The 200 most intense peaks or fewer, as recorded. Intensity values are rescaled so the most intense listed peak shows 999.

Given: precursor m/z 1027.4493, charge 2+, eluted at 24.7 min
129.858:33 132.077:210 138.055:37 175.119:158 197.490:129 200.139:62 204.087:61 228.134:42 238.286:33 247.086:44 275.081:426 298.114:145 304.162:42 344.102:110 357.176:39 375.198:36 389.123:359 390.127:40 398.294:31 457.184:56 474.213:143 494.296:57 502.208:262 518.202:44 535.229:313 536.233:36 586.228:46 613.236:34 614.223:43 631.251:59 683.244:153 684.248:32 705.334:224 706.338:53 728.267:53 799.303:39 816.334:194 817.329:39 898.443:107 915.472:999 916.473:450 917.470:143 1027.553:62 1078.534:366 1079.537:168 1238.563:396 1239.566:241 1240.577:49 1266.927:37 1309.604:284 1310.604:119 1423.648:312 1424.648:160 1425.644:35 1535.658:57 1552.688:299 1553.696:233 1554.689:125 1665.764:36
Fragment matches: y1 +R 175.12; y2 +E 304.16; y3 +A 375.20; y4 +C(cam) 535.23; y6 +GI 705.33; y8 +PL 915.47; y9 +Y 1078.53; y10 +C(cam) 1238.56; y11 +A 1309.60; y12 +N 1423.65; y13 +E 1552.69; y14 +I 1665.76; b2 +(cam)-GC(cam) 275.08; b3 +N 389.12; b4 +I 502.21; b5 +E 631.25; b7 +NA 816.33; y4-NH3 518.20; y8-NH3 898.44; y13-NH3 1535.66; b5-H2O 613.24; b5-NH3 614.22; b6-NH3 728.27; b7-NH3 799.30; a2 247.09; a4 474.21; NI-CO internal 200.14; NI internal 228.13; NIE internal 357.18; b3 13C 390.13; y4 13C 536.23; y6 13C 706.34; y8 13C 916.47; y8 13C2 917.47; y9 13C 1079.54; y10 13C 1239.57; y10 13C2 1240.58; y11 13C 1310.60; y12 13C 1424.65; y12 13C2 1425.64; y13 13C 1553.70; y13 13C2 1554.69
Peptide: (cam)-GC(cam)NIENAC(cam)YPLGIC(cam)AER
Match probability: 80%
Alternative assignments: anything else (confidence 20%)

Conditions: The biological source of the sample is Homo sapiens. Conditions of this sample: material: sputum. Proteins were subjected to digestion with trypsin. Acquired on Q Exactive HF.